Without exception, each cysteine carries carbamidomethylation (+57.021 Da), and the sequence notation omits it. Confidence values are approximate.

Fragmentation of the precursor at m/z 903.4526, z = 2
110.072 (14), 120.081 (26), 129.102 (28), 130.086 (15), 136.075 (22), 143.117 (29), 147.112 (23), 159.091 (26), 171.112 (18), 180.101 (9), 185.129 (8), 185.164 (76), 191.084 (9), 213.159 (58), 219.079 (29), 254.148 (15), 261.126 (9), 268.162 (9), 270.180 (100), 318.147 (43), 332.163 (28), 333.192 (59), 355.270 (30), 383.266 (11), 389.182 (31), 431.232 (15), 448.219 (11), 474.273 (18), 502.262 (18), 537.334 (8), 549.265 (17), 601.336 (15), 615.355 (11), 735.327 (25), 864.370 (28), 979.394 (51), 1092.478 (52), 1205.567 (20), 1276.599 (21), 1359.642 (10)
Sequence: VLGIM(ox)ALLDEGETDWK, 99%
PTMs: oxidation on M5
Molecular formula: C80H128N18O27S
Monoisotopic mass: 1804.8917 Da
Matched intensity: 86%
Bond coverage: 13 of 15
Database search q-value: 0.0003
Precursor neutral mass: 1804.891 Da
Annotated peaks: b3 at 270.180, a2 at 185.164, y2 at 333.192, b2 at 213.159, y9 at 1092.478, y8 at 979.394, internal GIM(ox) at 318.147, internal GIM(ox)A at 389.182, a4 at 355.270, internal M(ox)A at 219.079, internal LG-28 at 143.117, internal IM(ox)A at 332.163, y1-18 at 129.102, y7 at 864.370, W immonium at 159.091, y6 at 735.327, y1 at 147.112, y11 at 1276.599, y10 at 1205.567, internal LG at 171.112, y4 at 549.265, b6 at 601.336, y1-17 at 130.086, internal LGIM(ox) at 431.232, y3 at 448.219, b4 at 383.266, y12-64 at 1359.642, internal IM(ox) at 261.126, internal M(ox)A-28 at 191.084, internal AL at 185.129, b6-64 at 537.334

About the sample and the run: Protease used: trypsin. The experiment used Q Exactive as its mass spectrometer. Processing: isotope clusters collapsed and converted to charge 1; other peaks left as measured.